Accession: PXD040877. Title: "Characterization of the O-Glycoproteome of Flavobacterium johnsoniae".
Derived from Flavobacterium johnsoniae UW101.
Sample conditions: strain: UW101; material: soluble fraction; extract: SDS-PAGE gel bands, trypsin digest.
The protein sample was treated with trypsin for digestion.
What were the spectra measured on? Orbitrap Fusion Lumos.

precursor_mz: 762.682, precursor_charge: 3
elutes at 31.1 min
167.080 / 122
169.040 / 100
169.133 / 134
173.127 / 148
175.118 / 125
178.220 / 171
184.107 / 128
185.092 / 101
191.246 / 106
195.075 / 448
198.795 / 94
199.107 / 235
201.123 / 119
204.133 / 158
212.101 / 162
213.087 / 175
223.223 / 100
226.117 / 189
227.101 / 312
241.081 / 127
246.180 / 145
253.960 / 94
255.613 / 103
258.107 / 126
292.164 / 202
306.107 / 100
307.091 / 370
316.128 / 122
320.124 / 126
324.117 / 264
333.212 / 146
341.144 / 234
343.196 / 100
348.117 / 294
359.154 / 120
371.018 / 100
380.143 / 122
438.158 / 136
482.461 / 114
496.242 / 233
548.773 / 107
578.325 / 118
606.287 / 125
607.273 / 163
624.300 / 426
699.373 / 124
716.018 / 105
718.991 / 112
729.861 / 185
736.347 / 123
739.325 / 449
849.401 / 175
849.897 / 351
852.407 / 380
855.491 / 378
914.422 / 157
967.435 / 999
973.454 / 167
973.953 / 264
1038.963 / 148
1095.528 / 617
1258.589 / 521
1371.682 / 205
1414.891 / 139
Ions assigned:
mz,ion
246.180,y2
333.212,y3
496.242,y4
624.300,y5
739.325,y6
852.407,y7
967.435,y8
1095.528,y9
1258.589,y10
1371.682,y11
729.861,y12++
973.454,y16++
212.101,b2
341.144,b3
606.287,y5-H2O
607.273,y5-NH3
849.401,y14-H2O++
849.897,y14-NH3++
914.422,y15-NH3++
195.075,b2-NH3
324.117,b3-NH3
184.107,a2
173.127,internal-SL-CO
199.107,internal-PE-CO
201.123,internal-SL
227.101,internal-PE
258.107,internal-EQ
292.164,internal-YK
359.154,internal-TEQ
973.953,y16++ 13C
Top hit: NPETEQESLYKDLDQM(diox)SVK
Conf.: 90%
Molecular formula: C95H152N24O39S
Explained intensity: 63%
Backbone bonds with an ion: 13 of 18
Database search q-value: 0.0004
Protein match: N-acetylmuramic acid 6-phosphate etherase (murQ, A5FAF8)
Species: Flavobacterium johnsoniae
Precursor neutral mass: 2285.024 Da
Residues whose order the peaks leave open: N1-P2, T4-E7, V18-K19